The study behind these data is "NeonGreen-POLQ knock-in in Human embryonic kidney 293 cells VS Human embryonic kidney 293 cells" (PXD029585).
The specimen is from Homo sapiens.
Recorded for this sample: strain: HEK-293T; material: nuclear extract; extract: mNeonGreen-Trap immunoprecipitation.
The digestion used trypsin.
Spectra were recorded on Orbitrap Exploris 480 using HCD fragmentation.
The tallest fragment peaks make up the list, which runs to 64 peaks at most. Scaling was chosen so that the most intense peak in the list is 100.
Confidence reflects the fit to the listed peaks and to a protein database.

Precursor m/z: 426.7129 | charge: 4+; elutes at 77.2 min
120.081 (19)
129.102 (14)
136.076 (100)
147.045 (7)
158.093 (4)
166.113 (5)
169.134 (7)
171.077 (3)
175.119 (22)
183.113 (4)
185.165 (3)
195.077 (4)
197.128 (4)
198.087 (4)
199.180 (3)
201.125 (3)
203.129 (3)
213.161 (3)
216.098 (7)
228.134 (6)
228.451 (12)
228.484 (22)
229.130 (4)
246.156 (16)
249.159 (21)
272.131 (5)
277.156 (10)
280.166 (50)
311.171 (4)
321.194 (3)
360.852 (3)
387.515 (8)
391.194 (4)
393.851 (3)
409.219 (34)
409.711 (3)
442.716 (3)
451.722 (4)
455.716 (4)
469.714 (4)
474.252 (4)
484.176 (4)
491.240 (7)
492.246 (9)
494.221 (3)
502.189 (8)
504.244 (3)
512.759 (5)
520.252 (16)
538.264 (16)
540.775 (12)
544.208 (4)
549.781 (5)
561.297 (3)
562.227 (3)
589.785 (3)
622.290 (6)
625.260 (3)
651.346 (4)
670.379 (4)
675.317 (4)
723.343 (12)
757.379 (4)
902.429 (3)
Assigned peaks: y1 at 175.12, y2 at 246.16, y3 at 409.22, y4 at 562.23, y8 at 902.43, y8 2+ at 451.72, y10 2+ at 549.78, b2 at 277.16, b3 at 391.19, b4 at 492.25, y1-NH3 at 158.09, y2-NH3 at 229.13, y4-H2O at 544.21, y8-H2O 2+ at 442.72, y10-H2O 2+ at 540.78, a2 at 249.16, int PV-CO at 169.13, int PV at 197.13, int NT-H2O at 198.09, int NT at 216.10, int LN at 228.13, int NPV at 311.17, immonium Y at 136.08
Sequence: YLNTNPVGGLLEYAR and an aluminium ion in place of three protons (+23.958 Da), position not fixed by the fragments - 0.90
Protein's organism: Homo sapiens